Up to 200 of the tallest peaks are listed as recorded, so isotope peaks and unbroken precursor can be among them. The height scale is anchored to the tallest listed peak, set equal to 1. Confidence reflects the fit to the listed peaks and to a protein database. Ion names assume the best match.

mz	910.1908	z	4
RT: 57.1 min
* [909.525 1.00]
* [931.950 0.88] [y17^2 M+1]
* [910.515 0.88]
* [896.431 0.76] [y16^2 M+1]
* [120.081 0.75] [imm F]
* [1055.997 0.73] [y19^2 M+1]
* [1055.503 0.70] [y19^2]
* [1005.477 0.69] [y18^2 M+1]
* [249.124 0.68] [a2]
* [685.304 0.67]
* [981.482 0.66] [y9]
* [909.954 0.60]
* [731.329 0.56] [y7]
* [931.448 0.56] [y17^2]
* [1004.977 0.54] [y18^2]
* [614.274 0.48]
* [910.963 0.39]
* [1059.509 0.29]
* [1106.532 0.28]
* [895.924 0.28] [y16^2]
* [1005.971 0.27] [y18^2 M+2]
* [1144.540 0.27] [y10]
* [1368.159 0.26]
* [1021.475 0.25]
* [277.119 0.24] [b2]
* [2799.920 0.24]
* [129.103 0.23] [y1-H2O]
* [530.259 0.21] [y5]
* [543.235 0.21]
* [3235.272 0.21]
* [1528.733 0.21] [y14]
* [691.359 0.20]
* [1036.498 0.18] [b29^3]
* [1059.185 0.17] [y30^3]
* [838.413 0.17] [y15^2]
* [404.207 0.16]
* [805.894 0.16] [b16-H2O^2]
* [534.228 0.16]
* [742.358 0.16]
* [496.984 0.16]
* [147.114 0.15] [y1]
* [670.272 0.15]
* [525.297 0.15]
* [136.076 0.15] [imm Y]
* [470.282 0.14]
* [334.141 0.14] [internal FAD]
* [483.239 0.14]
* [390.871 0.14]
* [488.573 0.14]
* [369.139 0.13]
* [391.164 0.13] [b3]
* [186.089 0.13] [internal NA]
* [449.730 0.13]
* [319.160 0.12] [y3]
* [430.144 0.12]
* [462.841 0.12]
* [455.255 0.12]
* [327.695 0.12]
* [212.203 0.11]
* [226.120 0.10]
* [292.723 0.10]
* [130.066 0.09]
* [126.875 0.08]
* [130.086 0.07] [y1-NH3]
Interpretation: FENAAAGNKPEAVEVTFADFDGVLYHISNPNGDK with an M+1 precursor
Confidence: 85%
Monoisotopic mass: 3635.7169 Da
Cleavages seen: 15 of 33
Observed mass: 3636.734 Da (M+1 peak)
Order not fixed by the main ion series: F1-E2, A5-V15, D21-L24, H26-I27, S28-N29, P30-N31, G32-D33

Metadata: The biological source of the sample is Homo sapiens. Enzyme: trypsin. MS2 fragmentation method: HCD.